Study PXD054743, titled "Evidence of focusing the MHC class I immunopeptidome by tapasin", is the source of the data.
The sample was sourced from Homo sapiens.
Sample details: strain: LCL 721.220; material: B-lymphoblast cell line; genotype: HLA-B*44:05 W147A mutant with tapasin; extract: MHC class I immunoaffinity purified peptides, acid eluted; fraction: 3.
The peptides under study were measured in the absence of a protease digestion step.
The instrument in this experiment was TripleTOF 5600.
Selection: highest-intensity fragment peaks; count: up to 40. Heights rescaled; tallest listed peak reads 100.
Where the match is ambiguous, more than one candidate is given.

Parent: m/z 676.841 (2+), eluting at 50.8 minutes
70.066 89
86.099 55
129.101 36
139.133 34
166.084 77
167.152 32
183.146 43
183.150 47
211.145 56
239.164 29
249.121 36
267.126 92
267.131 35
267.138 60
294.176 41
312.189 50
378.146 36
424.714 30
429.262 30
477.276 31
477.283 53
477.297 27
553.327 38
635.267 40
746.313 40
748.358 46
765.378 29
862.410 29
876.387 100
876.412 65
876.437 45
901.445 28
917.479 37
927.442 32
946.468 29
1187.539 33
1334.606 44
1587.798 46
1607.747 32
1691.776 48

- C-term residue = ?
  Phenylalanine, i.e. F.

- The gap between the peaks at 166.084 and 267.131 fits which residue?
  A difference of 101.047 is observed; it matches threonine (T), residue mass 101.048.

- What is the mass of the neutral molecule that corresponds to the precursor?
  1351.667 Da; that is (m/z − 1.00728) times 2.

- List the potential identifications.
  M(ox)ETKELQPLTF [confident, 99%]

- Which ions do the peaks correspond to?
  70.066 -> P immonium, 86.099 -> L/I immonium, 166.084 -> y1, 249.121 -> y2-H2O, 267.131 -> y2, 294.176 -> PLT-H2O internal, 312.189 -> PLT internal, 378.146 -> b3, 477.276 -> y4, 635.267 -> b5, 748.358 -> b6, 876.412 -> b7

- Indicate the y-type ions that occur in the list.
  y1, y2 and y4.

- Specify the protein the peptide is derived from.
  RecQ-mediated genome instability protein 1 (RMI1, Q9H9A7), residues 331 to 341.

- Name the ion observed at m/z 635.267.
  m/z 635.267 is assigned as b5, that is, the first 5 residues (METKE), charge 1+.